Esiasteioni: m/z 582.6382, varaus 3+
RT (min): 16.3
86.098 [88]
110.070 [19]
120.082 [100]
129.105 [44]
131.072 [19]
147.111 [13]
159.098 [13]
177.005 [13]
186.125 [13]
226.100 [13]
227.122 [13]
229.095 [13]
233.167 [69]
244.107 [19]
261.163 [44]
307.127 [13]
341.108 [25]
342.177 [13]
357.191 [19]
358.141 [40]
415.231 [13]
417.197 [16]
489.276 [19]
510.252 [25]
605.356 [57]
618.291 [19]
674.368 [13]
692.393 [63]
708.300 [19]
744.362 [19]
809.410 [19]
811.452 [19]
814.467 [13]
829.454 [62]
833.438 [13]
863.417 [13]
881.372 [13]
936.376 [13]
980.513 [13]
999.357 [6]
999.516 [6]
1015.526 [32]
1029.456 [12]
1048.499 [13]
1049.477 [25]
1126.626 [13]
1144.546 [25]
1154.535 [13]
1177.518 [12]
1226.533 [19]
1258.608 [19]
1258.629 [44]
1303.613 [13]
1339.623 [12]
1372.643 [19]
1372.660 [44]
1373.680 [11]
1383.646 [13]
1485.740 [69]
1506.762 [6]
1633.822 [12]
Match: IFINNEWHSSVSGKK
Probability: 0.99
Next best: none
Modified residues: none
Molecular formula: C79H120N22O23
Monoisotopic mass: 1744.8897 Da
Precursor mass error: +1.8 ppm
Share of listed intensity explained: 50%
Bond coverage: 8 of 14
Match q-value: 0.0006
Protein match: Aldehyde dehydrogenase 1A1 (ALDH1A1, P48644)
Protein's organism: Bos taurus
Order not shown by the fragments: I1-F2, N5-E6, S10-K14
Peak annotations: {"147.111": "y1", "605.356": "y6", "692.393": "y7", "829.454": "y8", "415.231": "y8^2+", "1015.526": "y9", "1258.608": "y11", "1372.660": "y12", "1485.740": "y13", "261.163": "b2", "811.452": "y8-18", "233.167": "a2", "186.125": "internal GK", "342.177": "internal INN", "86.098": "imm(L/I)", "110.070": "imm(H)", "120.082": "imm(F)"}

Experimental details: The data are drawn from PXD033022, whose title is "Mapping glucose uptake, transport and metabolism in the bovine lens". The sample was obtained from Bos taurus. The peptides come from proteins digested with trypsin. The mass spectrometer used for acquisition was TripleTOF 5600.